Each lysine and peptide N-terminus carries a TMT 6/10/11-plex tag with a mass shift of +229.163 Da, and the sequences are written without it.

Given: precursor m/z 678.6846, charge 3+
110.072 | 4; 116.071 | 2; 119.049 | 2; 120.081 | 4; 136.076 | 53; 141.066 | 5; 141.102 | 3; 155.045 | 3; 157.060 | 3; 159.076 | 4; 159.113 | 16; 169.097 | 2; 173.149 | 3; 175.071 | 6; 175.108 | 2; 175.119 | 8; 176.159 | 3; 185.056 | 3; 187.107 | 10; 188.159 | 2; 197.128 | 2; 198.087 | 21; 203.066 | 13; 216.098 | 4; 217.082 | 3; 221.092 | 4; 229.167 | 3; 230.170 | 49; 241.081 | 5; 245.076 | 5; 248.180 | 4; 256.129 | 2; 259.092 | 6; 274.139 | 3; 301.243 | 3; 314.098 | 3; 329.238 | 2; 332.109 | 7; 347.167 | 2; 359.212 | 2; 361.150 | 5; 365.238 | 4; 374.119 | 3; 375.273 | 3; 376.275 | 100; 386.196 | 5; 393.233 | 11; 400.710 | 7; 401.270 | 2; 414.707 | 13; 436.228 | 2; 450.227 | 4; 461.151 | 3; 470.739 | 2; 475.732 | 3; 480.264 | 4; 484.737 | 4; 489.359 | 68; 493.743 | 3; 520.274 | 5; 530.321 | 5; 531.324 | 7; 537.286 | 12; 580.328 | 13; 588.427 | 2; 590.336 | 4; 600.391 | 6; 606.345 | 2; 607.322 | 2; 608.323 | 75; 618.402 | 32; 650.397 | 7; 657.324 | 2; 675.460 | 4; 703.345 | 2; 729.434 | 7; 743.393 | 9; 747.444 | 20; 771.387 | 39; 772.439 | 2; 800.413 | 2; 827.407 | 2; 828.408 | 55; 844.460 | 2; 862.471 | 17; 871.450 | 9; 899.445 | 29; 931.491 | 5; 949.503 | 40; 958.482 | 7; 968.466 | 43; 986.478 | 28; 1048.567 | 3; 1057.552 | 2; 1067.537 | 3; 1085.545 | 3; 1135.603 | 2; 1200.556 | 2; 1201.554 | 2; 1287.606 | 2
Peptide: YSGAYGASVSDEELK (firm, 99%)
PTMs: only the fixed ones
Formula: C84[13C]8H142N18[15N]2O31
Bond coverage: 14 of 14
Protein: Coiled-coil-helix-coiled-coil-helix domain containing 3 (CHCHD3, A0A3Q2IFZ3)
Location: 49-63
Species: Equus caballus
Order not shown by the fragments: none
Annotation: 376.275 = y1 | 489.359 = y2 | 618.402 = y3 | 747.444 = y4 | 862.471 = y5 | 949.503 = y6 | 1048.567 = y7 | 1135.603 = y8 | 393.233 = b1 | 480.264 = b2 | 537.286 = b3 | 608.323 = b4 | 771.387 = b5 | 828.408 = b6 | 899.445 = b7 | 986.478 = b8 | 1085.545 = b9 | 1287.606 = b11 | 600.391 = y3-H2O | 729.434 = y4-H2O | 844.460 = y5-H2O | 931.491 = y6-H2O | 968.466 = b8-H2O | 1067.537 = b9-H2O | 365.238 = a1 | 580.328 = a4 | 743.393 = a5 | 800.413 = a6 | 871.450 = a7 | 958.482 = a8 | 1057.552 = a9 | 141.066 = int. AS-H2O | 159.076 = int. AS | 159.113 = int. SV-CO | 169.097 = int. SV-H2O | 175.071 = int. SD-CO | 185.056 = int. SD-H2O | 187.107 = int. SV | 198.087 = int. SGA-H2O | 203.066 = int. SD | 216.098 = int. SGA | 217.082 = int. DE-CO | 221.092 = int. YG | 241.081 = int. EE-H2O | 245.076 = int. DE | 256.129 = int. SVS-H2O | 259.092 = int. EE | 274.139 = int. SVS | 314.098 = int. SDE-H2O | 332.109 = int. SDE | 374.119 = int. DEE | 461.151 = int. SDEE | 136.076 = imm Y | 230.170 = tag ion

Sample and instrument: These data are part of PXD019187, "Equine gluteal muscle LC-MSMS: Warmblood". Biological source: Equus caballus. Sample details: strain: Warmblood; material: gluteus medius muscle; mixed groups: myofibrillar myopathy and control horses in one TMT10 set; extract: RIPA buffer protein extract, tryptic peptides. Proteins were digested with trypsin. The mass spectrometer used for acquisition was Q Exactive HF.